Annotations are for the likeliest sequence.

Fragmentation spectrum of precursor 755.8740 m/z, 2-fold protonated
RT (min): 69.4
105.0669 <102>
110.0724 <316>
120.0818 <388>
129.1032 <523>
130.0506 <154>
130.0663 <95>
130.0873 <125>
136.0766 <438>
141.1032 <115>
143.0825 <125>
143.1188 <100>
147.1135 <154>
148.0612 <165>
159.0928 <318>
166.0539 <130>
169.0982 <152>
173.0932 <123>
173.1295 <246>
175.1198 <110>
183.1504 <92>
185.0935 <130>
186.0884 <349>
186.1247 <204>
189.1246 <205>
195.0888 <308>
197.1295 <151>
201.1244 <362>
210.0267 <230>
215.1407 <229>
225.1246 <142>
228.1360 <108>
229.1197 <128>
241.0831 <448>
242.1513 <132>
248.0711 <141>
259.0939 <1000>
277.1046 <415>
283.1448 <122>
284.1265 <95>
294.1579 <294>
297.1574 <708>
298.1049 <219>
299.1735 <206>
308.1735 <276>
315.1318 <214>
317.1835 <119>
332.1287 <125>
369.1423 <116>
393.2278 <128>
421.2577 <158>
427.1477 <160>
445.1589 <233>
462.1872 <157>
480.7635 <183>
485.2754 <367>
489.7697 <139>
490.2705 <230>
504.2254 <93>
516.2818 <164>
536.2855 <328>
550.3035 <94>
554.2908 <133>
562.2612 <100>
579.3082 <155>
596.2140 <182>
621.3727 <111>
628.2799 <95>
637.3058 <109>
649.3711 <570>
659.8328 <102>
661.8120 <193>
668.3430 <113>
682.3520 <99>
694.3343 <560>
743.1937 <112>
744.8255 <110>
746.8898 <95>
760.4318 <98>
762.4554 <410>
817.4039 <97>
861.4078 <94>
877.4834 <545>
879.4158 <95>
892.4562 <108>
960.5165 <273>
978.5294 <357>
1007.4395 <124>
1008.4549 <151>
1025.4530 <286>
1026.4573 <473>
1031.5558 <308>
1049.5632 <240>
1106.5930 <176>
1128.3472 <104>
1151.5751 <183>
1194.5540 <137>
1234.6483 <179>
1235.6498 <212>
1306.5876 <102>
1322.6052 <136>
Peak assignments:
110.0724	immonium H
130.0506	y1-18
143.1188	a2
148.0612	y1
259.0939	y2-18
277.1046	y2
308.1735	b3
315.1318	internal GQE
421.2577	b4
445.1589	y4-17
462.1872	y4
480.7635	b9-18(2+)
489.7697	b9(2+)
516.2818	b10-18(2+)
536.2855	b5
621.3727	a6
649.3711	b6
661.8120	y12-18(2+)
682.3520	b13(2+)
762.4554	b7
877.4834	b8
960.5165	b9-18
978.5294	b9
1031.5558	b10-18
1049.5632	b10
1106.5930	b11
1234.6483	b12
1235.6498	b12 M+1
Proposed peptide: VAHLDILDTAGQEE, near certain
Mods: none; Chemical formula: C64H103N17O25; Monoisotopic mass: 1509.7311 Da; Backbone bonds with an ion: 11 of 13; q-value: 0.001; Neutral mass: 1509.733 Da; Cleavage: one end was not made by the enzyme; Residues the ladder does not order: V1-H3

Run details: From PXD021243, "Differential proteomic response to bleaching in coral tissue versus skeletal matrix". Sample conditions: organism: Montipora capitata; material: skeletal matrix; treatment: non-bleached. The digesting enzyme was trypsin. The fragmentation method was HCD, and the measurements were made on Q Exactive.